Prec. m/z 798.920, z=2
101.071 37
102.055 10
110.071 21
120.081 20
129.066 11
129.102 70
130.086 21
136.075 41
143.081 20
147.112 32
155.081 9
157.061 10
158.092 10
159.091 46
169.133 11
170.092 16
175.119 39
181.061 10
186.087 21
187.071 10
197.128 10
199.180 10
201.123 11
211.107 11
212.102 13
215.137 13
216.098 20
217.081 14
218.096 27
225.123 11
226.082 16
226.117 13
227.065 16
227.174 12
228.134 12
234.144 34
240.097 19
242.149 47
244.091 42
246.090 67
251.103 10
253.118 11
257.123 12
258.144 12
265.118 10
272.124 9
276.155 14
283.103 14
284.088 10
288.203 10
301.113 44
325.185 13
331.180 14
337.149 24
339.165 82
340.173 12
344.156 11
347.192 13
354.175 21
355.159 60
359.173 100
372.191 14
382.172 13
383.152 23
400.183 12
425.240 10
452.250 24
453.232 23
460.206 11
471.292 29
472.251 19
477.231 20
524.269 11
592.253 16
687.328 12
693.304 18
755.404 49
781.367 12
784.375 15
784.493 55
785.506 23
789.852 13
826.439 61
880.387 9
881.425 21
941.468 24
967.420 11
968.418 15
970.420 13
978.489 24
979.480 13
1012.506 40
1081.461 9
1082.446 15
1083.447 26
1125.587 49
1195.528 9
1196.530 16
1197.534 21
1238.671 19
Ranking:
#1 NMLIIADAPPEKER | probable
Elemental formula: C69H117N19O22S
Share of listed intensity explained: 27%
Bond coverage: 8 of 13
From protein: Ctr9, isoform A (Ctr9, Q7K0X3)
Taxon: Drosophila melanogaster
Measured neutral mass: 1595.825 Da
Marked peaks:
359.173,b3
246.090,b2
826.439,y7
355.159,internal ADAP
755.404,y6
1125.587,y10
1012.506,y9
175.119,y1
218.096,a2
452.250,internal PPEK
941.468,y8
1238.671,y11
331.180,a3
102.055,Imm-E
158.092,y1-NH3

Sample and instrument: The sample under study is from Drosophila melanogaster. Protease for the digest: trypsin. MS2 spectra: HCD, acquired on Q Exactive.